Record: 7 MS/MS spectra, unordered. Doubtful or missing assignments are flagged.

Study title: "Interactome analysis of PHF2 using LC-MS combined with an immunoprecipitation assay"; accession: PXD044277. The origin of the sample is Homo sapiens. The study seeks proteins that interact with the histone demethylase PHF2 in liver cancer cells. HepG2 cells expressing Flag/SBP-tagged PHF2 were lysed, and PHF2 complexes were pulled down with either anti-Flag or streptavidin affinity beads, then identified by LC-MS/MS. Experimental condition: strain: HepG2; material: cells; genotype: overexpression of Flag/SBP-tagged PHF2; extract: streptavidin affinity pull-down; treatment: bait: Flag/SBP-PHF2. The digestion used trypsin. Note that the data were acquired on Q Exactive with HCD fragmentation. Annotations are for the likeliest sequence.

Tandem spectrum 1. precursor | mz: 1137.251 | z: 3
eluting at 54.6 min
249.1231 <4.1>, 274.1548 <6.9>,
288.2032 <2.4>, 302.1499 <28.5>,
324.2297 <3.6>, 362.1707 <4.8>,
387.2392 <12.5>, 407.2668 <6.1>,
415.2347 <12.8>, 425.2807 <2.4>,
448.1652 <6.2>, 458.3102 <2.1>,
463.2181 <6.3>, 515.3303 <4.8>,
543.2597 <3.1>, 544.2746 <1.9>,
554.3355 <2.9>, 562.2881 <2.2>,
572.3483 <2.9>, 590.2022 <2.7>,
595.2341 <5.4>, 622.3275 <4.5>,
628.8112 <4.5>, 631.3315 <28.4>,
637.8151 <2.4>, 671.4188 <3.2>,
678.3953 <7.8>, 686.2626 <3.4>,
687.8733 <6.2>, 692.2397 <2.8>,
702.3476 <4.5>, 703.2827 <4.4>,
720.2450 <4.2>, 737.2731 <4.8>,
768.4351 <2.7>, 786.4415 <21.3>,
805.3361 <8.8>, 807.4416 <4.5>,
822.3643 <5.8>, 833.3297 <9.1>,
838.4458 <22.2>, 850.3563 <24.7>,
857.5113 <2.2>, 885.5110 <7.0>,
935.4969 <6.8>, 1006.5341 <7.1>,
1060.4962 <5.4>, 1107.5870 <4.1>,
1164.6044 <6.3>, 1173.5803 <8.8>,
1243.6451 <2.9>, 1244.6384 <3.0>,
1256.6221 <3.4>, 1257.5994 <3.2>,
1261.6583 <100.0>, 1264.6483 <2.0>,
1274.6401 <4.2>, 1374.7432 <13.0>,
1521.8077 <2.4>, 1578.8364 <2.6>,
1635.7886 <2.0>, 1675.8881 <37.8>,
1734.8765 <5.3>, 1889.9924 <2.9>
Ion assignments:
mz,ion
288.2032,y2 +IR
458.3102,y4 +GI
515.3303,y5 +G
678.3953,y6 +Y
807.4416,y7 +E
935.4969,y8 +Q
1006.5341,y9 +A
1107.5870,y10 +T
1164.6044,y11 +G
1261.6583,y12 +P
631.3315,y12++
1374.7432,y13 +L
687.8733,y13++
1521.8077,y14 +F
1578.8364,y15 +G
1675.8881,y16 +P
838.4458,y16++
1889.9924,y18 +DV
737.2731,b6
850.3563,b7 +I
1060.4962,b9 +PL
1173.5803,b10 +I
1274.6401,b11 +T
1635.7886,b14 +FVD
1734.8765,b15 +V
1243.6451,y12-H2O
1244.6384,y12-NH3
622.3275,y12-H2O++
720.2450,b6-NH3
833.3297,b7-NH3
1256.6221,b11-H2O
1257.5994,b11-NH3
822.3643,a7
249.1231,int(TF)
302.1499,int(PGF)
324.2297,int(IPL)
362.1707,int(FVD)
415.2347,int(PGFL)
425.2807,int(PLIT)
463.2181,int(TFVD)
572.3483,int(PLITF)
671.4188,int(PLITFV)
Leading candidate: FC(+57.02)D(-18.01)AFNIPLITFVDVPGFLPGTAQEYGGIIR
Confidence in the match: high

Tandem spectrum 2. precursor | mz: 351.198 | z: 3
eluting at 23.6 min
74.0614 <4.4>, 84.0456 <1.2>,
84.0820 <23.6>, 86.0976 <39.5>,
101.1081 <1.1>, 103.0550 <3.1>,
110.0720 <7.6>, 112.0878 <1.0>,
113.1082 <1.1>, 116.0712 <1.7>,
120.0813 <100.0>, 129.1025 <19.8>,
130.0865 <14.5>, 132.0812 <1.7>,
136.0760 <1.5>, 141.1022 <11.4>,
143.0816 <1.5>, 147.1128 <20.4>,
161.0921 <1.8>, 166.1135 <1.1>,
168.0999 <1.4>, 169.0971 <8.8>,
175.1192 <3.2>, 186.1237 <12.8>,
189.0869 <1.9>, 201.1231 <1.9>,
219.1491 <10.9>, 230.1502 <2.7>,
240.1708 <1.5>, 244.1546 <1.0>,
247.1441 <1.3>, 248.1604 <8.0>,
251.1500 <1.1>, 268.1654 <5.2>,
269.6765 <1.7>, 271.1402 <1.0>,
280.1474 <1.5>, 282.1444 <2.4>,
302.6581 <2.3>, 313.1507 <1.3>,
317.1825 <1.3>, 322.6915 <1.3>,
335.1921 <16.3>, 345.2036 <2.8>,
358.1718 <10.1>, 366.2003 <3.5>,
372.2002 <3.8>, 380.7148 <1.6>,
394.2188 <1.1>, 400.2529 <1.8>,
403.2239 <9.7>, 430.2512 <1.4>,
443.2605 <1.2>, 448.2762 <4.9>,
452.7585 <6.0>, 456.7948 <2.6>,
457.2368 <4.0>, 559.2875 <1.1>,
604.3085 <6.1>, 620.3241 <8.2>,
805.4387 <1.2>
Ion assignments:
mz,ion
147.1128,y1 +K
74.0614,y1++
248.1604,y2 +T
335.1921,y3 +S
168.0999,y3++
448.2762,y4 +I
620.3241,y6 +GD
805.4387,y7 +K(+57.02)
403.2239,y7++
452.7585,y8++ +V
247.1441,b2 +FV
604.3085,b5 +K(+57.02)GD
302.6581,b5++
129.1025,y1-H2O
130.0865,y1-NH3
230.1502,y2-H2O
116.0712,y2-NH3++
317.1825,y3-H2O
394.2188,y7-H2O++
219.1491,a2
161.0921,int(ST-CO)
189.0869,int(ST)
201.1231,int(IS)
358.1718,int(K(+57.02)GD)
457.2368,int(VK(+57.02)GD)
84.0820,K-NH3 immonium
86.0976,L/I immonium
101.1081,K immonium
120.0813,F immonium
Leading candidate: FVK(+57.02)GDISTK
Confidence in the match: moderate
Other contenders: FVKGD(+57.02)ISTK (very low)
Positional isomers that this scan does not fully resolve.

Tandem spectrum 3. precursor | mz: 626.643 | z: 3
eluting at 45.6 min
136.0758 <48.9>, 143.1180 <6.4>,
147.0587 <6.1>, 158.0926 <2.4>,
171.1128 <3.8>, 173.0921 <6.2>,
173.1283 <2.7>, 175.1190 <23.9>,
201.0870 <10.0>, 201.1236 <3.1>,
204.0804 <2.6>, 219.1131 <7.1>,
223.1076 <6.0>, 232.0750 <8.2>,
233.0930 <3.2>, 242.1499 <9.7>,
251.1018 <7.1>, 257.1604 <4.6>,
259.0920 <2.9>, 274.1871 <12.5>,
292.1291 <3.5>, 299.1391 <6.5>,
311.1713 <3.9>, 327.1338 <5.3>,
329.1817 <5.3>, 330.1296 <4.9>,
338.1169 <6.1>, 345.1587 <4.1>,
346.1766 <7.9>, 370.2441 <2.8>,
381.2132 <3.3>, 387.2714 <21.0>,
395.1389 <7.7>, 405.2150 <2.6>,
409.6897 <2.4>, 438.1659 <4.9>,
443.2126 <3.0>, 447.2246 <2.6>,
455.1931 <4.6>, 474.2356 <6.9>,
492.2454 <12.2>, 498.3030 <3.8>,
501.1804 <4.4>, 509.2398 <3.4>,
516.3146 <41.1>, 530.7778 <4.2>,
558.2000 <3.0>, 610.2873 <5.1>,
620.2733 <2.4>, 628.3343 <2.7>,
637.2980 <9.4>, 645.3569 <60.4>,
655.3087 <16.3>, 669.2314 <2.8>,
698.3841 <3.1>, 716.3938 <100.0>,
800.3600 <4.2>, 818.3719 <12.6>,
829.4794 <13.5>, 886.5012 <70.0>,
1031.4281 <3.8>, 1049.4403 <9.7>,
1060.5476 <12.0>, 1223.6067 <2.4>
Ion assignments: no assignments
Leading candidate: none found

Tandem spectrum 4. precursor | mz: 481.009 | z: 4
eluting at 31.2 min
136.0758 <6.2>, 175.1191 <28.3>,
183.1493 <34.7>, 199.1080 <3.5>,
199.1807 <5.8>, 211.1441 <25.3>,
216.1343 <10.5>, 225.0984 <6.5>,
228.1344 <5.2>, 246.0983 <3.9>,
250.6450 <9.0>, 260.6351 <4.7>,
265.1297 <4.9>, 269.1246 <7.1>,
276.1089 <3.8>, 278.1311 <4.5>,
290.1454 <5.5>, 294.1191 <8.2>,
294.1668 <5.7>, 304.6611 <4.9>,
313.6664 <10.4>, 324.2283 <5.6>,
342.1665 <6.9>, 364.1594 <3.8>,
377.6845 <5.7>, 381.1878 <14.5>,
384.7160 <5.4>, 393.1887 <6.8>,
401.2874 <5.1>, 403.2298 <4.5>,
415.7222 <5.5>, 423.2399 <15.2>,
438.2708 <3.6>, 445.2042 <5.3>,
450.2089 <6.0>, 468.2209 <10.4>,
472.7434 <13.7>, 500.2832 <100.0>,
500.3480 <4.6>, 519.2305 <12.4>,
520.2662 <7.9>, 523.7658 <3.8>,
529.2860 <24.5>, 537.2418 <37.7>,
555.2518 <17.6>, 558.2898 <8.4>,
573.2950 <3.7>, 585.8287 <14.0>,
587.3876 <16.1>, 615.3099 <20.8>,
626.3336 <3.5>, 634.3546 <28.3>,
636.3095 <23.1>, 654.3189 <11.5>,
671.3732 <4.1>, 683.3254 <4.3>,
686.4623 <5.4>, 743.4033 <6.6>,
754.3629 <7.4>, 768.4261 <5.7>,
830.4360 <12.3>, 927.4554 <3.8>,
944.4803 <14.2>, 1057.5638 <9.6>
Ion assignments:
mz,ion
175.1191,y1 +R
290.1454,y2 +D
403.2298,y3 +I
500.2832,y4 +P
250.6450,y4++
615.3099,y5 +D
743.4033,y6 +K
830.4360,y7 +S
415.7222,y7++
944.4803,y8 +N
472.7434,y8++
1057.5638,y9 +L
529.2860,y9++
585.8287,y10++ +L
634.3546,y11++ +P
423.2399,y11+++
381.1878,b3 +(+57.02)-SVH
468.2209,b4 +S
555.2518,b5 +S
278.1311,b5++
654.3189,b6 +V
927.4554,y8-NH3
450.2089,b4-H2O
537.2418,b5-H2O
269.1246,b5-H2O++
636.3095,b6-H2O
216.1343,a2
183.1493,int(PL-CO)
211.1441,int(PL)
225.0984,int(HS)
228.1344,int(LN)
324.2283,int(PLL)
438.2708,int(PLLN)
445.2042,int(NSKD)
Leading candidate: (+57.02)-SVHSSVPLLNSKDPIDR
Confidence in the match: low
Other contenders: SVH(+57.02)SSVPLLNSKDPIDR (very low)
Positional isomers that this scan does not fully resolve.

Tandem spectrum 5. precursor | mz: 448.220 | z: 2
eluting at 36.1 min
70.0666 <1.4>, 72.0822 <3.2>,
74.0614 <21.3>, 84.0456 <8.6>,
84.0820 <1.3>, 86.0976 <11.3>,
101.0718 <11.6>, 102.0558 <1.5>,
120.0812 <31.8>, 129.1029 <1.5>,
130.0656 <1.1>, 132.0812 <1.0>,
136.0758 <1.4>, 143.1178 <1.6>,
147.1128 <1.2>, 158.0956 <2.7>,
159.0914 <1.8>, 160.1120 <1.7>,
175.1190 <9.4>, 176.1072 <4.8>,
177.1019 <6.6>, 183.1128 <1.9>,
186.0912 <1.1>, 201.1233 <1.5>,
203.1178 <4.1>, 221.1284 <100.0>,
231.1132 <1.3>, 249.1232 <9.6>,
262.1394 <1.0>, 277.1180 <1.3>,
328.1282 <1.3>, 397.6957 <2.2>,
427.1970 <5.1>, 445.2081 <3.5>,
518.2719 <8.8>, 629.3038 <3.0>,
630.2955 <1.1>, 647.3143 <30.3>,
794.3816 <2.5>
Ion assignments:
mz,ion
175.1190,y1 +R
518.2719,y4 +D(-18.01)FV
647.3143,y5 +E
794.3816,y6 +F
397.6957,y6++
249.1232,b2 +TF
629.3038,y5-H2O
231.1132,b2-H2O
74.0614,a1
221.1284,a2
277.1180,int(FE)
72.0822,V immonium
84.0456,E-H2O immonium
102.0558,E immonium
120.0812,F immonium
Leading candidate: TFED(-18.01)FVR
Confidence in the match: high

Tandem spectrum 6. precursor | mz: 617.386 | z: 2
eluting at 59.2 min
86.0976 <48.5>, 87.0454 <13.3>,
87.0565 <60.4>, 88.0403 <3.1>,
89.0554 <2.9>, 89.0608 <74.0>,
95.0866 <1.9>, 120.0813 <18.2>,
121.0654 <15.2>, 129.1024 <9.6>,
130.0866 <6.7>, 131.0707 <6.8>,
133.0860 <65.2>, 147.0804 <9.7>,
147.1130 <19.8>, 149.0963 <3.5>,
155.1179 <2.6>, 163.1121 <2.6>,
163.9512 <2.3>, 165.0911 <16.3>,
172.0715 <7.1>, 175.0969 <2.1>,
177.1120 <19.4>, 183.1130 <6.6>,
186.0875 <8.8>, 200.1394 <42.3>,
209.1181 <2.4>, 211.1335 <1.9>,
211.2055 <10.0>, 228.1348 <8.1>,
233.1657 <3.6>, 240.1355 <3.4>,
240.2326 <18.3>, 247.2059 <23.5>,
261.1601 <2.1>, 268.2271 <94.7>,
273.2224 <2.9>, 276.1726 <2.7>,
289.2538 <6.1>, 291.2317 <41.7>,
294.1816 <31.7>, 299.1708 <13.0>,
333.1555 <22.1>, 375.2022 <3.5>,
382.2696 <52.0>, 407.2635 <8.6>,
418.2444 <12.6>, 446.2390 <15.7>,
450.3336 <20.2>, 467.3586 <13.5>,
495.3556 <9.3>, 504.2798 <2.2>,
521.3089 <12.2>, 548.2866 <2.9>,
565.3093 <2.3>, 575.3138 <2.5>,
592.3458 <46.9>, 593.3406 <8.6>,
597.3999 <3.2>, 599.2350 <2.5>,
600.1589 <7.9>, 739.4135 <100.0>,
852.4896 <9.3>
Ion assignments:
mz,ion
147.1130,y1 +K
294.1816,y2 +F
407.2635,y3 +L
521.3089,y4 +N
261.1601,y4++
592.3458,y5 +A
739.4135,y6 +F
268.2271,b1 +(+210.20)-G
382.2696,b2 +N
495.3556,b3 +I
129.1024,y1-H2O
130.0866,y1-NH3
276.1726,y2-H2O
504.2798,y4-NH3
575.3138,y5-NH3
418.2444,y7-NH3++
240.2326,a1
467.3586,a3
186.0875,int(AN)
200.1394,int(NI-CO)
228.1348,int(NI)
299.1708,int(ANL)
333.1555,int(FAN)
375.2022,int(NIF)
446.2390,int(NIFA)
86.0976,L/I immonium
87.0565,N immonium
120.0813,F immonium
Leading candidate: (+210.20)-GNIFANLFK
Confidence in the match: high

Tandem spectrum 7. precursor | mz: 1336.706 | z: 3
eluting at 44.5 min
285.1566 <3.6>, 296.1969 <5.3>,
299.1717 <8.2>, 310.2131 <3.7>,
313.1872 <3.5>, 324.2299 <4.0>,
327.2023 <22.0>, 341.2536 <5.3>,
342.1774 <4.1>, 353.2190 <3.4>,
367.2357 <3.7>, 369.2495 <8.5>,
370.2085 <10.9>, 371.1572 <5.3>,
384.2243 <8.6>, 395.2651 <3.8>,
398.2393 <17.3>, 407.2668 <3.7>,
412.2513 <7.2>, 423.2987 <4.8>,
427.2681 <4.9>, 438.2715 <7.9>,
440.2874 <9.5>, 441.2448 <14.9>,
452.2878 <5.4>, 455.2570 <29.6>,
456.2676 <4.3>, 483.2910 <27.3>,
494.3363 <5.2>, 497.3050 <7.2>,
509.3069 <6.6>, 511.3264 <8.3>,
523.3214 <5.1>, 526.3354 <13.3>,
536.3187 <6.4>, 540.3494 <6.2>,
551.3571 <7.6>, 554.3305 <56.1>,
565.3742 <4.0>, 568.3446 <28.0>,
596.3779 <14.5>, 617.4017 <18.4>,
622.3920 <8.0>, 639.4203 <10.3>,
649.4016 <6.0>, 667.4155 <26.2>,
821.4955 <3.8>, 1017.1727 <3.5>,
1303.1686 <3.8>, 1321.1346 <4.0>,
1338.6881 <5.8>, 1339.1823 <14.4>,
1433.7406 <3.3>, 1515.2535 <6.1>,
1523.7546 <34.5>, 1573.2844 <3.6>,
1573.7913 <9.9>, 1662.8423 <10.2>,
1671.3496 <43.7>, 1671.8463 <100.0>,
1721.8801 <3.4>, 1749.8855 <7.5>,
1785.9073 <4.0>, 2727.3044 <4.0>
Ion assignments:
mz,ion
407.2668,y3 +IFK
617.4017,y5 +PI
821.4955,y7 +GF
1433.7406,y12
1303.1686,y22++
1338.6881,y23++ +A
1523.7546,y27++
1573.2844,y28++ +V
1671.3496,y30++ +PV
369.2495,b4
440.2874,b5 +A
511.3264,b6 +A
568.3446,b7 +G
667.4155,b8 +V
1515.2535,y27-NH3++
1662.8423,y30-NH3++
649.4016,b8-H2O
341.2536,a4
540.3494,a7
639.4203,a8
296.1969,int(VPV)
299.1717,int(AAGV)
313.1872,int(IAAG)
324.2299,int(PII)
327.2023,int(AIAA)
353.2190,int(GVPV)
371.1572,int(PGTD)
395.2651,int(VPVV)
1339.1823,y23++ isotope
1573.7913,y28++ isotope
1671.8463,y30++ isotope
Leading candidate: AIAIAAGVPVVPGTDAPITSLH(+57.02)EAHEFSNTYGFPIIFK
Confidence in the match: very low
Other contenders: AIAIAAGVPVVPGTDAPITSLHEAH(+57.02)EFSNTYGFPIIFK (very low); AIAIAAGVPVVPGTDAPITSLHEAHE(+57.02)FSNTYGFPIIFK (very low); AIAIAAGVPVVPGTDAPITSLHE(+57.02)AHEFSNTYGFPIIFK (very low)
Positional isomers that this scan does not fully resolve.